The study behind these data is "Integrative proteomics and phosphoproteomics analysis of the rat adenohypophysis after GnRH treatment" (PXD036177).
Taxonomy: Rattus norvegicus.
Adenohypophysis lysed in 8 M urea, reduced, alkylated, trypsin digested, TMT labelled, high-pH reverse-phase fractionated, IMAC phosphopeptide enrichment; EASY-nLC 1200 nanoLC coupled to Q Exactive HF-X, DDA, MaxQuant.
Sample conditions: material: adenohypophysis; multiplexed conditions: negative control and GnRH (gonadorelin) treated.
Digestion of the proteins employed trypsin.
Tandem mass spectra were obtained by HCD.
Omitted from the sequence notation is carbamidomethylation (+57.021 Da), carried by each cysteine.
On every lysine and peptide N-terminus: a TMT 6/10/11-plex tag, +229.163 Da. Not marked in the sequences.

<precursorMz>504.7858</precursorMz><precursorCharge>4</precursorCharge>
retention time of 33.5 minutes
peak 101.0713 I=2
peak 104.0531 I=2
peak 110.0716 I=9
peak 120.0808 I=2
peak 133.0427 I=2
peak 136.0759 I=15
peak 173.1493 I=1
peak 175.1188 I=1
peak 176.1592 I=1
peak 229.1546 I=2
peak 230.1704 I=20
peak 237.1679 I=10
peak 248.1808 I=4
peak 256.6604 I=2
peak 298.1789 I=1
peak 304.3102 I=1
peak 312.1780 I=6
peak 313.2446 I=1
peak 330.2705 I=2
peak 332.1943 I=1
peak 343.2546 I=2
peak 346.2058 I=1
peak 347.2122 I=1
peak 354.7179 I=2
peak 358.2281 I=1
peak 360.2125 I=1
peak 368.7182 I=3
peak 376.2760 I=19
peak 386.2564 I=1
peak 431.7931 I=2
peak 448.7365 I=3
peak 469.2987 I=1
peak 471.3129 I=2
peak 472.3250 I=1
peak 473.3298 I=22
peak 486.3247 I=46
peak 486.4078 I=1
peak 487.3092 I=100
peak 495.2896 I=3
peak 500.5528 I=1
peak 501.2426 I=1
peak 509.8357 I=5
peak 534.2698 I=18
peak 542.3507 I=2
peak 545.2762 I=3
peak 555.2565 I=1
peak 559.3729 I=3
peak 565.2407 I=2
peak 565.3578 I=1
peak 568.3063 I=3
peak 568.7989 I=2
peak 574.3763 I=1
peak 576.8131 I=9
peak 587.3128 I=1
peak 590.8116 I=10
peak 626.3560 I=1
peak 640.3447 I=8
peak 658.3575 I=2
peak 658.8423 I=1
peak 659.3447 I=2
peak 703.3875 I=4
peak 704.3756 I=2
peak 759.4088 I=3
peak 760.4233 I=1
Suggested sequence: AEDITHNGIVYTPK
Estimated probability: 99%
Could also be: -
PTMs: only the fixed ones | Mass error: +2.4 ppm | Bonds covered: 10 of 13 | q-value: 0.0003 | Neutral mass: 2015.114 Da | Order not shown by the fragments: A1-D3, N7-G8
Interpreted peaks:
m/z 110.0716: H immonium
m/z 136.0759: Y immonium
m/z 230.1704: whole tag
m/z 237.1679: y2²⁺
m/z 368.7182: y11⁴⁺
m/z 376.2760: y1
m/z 448.7365: b6²⁺
m/z 473.3298: y2
m/z 534.2698: b8²⁺
m/z 545.2762: b3
m/z 574.3763: y3
m/z 590.8116: b9²⁺
m/z 640.3447: b10²⁺
m/z 658.3575: b4
m/z 759.4088: b5